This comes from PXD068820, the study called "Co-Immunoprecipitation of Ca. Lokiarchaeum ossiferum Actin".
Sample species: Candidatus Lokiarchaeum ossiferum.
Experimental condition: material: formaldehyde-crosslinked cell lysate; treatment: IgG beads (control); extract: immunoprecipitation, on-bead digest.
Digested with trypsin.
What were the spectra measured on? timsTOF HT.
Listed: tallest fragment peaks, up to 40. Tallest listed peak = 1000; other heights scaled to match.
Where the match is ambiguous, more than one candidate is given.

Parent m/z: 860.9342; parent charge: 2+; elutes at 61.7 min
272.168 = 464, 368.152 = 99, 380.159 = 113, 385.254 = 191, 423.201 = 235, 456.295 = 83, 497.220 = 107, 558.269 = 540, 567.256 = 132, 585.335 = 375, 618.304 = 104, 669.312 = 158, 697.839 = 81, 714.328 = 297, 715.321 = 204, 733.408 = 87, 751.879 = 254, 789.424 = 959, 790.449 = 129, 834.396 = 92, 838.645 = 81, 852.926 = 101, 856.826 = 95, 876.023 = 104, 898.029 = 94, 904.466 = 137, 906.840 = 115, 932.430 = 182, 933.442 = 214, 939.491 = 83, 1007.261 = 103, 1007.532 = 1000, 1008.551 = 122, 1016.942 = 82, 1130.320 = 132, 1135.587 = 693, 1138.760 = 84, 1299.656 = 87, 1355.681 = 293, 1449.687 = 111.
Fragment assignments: y2 (272.17) | y3 (385.25) | b4 (423.20) | y4 (456.30) | y5 (585.34) | b6 (714.33) | y13 2+ (751.88) | y7 (789.42) | b8 (932.43) | y9 (1007.53) | y10 (1135.59) | y12 (1355.68) | b13 (1449.69)
Leading candidate: AFFGYQFAGFEAIPR [0.99]
Elemental formula: C85H113N19O20; Theoretical neutral mass: 1719.8409 Da; Precursor mass error: +7.5 ppm; Explained intensity: 60%; Bonds covered: 10 of 14; From protein: Elongation factor 2 (NEF87_001175, A0ABY6HN09); Location: 702-716; Measured neutral mass: 1719.854 Da